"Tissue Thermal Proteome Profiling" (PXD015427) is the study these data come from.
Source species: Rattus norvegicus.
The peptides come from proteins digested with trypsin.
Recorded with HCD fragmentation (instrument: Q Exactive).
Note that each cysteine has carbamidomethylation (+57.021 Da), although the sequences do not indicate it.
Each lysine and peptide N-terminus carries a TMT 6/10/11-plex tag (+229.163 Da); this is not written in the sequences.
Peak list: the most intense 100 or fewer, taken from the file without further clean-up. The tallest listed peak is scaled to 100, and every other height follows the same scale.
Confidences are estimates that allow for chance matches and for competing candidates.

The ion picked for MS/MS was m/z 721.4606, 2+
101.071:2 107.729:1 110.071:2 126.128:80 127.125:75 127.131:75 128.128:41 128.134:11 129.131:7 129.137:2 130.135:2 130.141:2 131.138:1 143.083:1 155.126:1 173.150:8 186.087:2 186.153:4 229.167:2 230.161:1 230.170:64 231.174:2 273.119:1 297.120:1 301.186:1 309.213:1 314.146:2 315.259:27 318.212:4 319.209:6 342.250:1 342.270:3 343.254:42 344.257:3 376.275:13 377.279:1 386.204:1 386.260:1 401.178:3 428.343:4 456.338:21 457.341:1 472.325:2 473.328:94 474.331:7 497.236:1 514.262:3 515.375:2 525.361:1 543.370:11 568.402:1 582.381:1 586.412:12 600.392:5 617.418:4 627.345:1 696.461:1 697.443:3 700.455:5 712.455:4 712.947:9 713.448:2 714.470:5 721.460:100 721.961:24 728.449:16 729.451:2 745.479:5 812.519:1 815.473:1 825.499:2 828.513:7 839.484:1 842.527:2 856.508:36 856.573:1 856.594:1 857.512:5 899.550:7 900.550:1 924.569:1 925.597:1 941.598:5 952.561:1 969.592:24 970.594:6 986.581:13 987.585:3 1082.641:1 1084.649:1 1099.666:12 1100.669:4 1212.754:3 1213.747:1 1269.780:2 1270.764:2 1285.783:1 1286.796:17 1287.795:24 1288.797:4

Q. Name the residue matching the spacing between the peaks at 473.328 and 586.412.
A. Between the peaks lies a gap of 113.084, matching leucine or isoleucine (L/I), for which the residue mass is 113.084.

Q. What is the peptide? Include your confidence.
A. IISGQQLPK - 0.99

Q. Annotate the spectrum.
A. prec++ at 721.460; y2 at 473.328; reporter at 126.128; reporter at 127.131; reporter at 127.125; cleaved tag at 230.170; b1 at 343.254; reporter at 128.128; b6 at 856.508; a1 at 315.259; prec++ 13C at 721.961; b7 at 969.592; b2 at 456.338; b5 at 728.449; y7 at 986.581; y1 at 376.275; y3 at 586.412; y8 at 1099.666; reporter at 128.134; b3 at 543.370; prec-NH3++ at 712.947; y6 at 899.550; y2 13C at 474.331; a6 at 828.513; reporter at 129.131; b7 13C at 970.594; b6 13C at 857.512; b4 at 600.392; a7 at 941.598; a5 at 700.455; y4 at 714.470; prec-H2O++ at 712.455; a2 at 428.343; y8 13C at 1100.669; y4-NH3 at 697.443; b1 13C at 344.257; y7 13C at 987.585; internal SGQQ at 401.178; reporter at 130.135; immonium Q at 101.071; reporter at 129.137; y5 at 842.527; b5 13C at 729.451; y5-NH3 at 825.499; reporter at 130.141; internal GQQ at 314.146; internal GQ at 186.087; cleaved tag 13C at 231.174; a3 at 515.375; prec-NH3++ 13C at 713.448; internal SGQ at 273.119; b4-H2O at 582.381; reporter at 131.138; b2 13C at 457.341; y4-H2O at 696.461; y8-NH3 at 1082.641; y6 13C at 900.550; b6-NH3 at 839.484; y3-H2O at 568.402; internal ISGQ at 386.204; b7-NH3 at 952.561; y1 13C at 377.279; b3-H2O at 525.361

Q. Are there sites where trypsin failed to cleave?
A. Count: 0.

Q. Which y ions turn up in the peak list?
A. y1, y2, y3, y4, y5, y6, y7 and y8.

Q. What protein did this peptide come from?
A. 1-phosphatidylinositol 4,5-bisphosphate phosphodiesterase delta-1 (Plcd1, P10688), residues 635 to 643 (other genes whose proteins hold it: 1).

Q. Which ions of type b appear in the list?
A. b1, b2, b3, b4, b5, b6 and b7.